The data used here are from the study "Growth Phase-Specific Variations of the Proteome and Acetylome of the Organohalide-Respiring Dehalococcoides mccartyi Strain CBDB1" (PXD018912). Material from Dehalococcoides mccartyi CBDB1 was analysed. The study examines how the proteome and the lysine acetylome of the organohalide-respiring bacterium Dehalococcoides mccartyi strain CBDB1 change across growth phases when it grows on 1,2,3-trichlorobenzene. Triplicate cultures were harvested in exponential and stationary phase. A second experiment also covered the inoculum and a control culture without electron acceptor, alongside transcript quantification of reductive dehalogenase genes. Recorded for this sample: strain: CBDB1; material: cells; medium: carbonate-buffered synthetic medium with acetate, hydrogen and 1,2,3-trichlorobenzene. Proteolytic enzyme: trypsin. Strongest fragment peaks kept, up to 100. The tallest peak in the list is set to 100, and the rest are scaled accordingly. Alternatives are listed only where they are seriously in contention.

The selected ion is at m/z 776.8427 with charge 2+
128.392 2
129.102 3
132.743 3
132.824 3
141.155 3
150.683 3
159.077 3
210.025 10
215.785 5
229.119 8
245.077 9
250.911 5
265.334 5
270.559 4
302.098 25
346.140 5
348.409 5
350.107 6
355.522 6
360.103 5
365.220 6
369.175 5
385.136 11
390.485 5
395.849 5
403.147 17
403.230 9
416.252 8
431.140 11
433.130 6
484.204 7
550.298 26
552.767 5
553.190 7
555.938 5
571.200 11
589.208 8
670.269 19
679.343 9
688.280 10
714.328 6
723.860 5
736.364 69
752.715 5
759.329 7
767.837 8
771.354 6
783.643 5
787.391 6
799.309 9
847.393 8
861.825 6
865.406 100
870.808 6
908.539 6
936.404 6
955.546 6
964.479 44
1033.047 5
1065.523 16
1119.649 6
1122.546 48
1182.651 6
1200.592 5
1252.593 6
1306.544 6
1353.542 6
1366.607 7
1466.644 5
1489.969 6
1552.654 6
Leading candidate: ADDEGTVEGEFREV [high]
Modified residues: none | Calculated monoisotopic mass: 1551.6689 Da | Precursor mass error: +1.3 ppm | Intensity explained: 66% | Protein's organism: Dehalococcoides mccartyi | Stretches of unproven order: A1-D2, E13-V14
Fragment ions: 159.077 (a2), 229.119 (y2-H2O), 245.077 (internal DE), 302.098 (b3), 360.103 (internal DDE), 403.147 (a4), 403.230 (y3), 431.140 (b4), 550.298 (y4), 552.767 (y10-H2O²⁺), 571.200 (b6-H2O), 589.208 (b6), 670.269 (b7-H2O), 679.343 (y5), 688.280 (b7), 736.364 (y6), 767.837 (precursor-H2O²⁺), 799.309 (b8-H2O), 847.393 (y7-H2O), 865.406 (y7), 964.479 (y8), 1065.523 (y9), 1122.546 (y10), 1306.544 (b12), 1366.607 (y12)